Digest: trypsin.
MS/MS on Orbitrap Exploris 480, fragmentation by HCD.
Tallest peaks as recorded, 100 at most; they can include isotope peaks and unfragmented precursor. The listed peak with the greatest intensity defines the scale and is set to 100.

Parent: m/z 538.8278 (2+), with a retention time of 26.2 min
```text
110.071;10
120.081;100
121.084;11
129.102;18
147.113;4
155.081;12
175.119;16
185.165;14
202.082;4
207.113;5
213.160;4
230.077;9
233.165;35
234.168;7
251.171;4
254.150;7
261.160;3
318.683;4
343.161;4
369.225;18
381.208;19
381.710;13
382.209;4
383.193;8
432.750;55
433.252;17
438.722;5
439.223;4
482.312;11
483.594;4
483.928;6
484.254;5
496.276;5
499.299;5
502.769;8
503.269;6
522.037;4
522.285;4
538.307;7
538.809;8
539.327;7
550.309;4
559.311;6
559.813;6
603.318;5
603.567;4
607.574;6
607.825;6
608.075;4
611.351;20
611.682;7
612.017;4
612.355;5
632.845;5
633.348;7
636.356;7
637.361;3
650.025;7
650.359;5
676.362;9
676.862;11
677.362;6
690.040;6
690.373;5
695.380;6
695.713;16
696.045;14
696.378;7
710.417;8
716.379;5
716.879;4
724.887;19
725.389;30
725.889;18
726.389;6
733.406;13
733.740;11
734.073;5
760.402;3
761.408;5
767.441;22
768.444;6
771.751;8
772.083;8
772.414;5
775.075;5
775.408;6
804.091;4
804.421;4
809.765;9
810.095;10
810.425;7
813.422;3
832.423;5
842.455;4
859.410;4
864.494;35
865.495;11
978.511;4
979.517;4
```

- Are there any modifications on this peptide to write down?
  None.

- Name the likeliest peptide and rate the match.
  VIPGVELPPR
Probability correct: 99%

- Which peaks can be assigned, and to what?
  y(8)++ at 432.750, y(8) at 864.494, y(7) at 767.441, y(5) at 611.351, y(3) at 369.225, y(8)++ isotope at 433.252, y(1) at 175.119, a(2) at 185.165, y(8) isotope at 865.495, y(4) at 482.312, y(6) at 710.417, int(PGVE) at 383.193, int(PGV) at 254.150, y(7) isotope at 768.444, y(5) isotope at 612.355, int(PGVEL) at 496.276, b(2) at 213.160

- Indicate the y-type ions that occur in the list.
  y1, y3, y4, y5, y6, y7 and y8.

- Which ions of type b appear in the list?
  b2.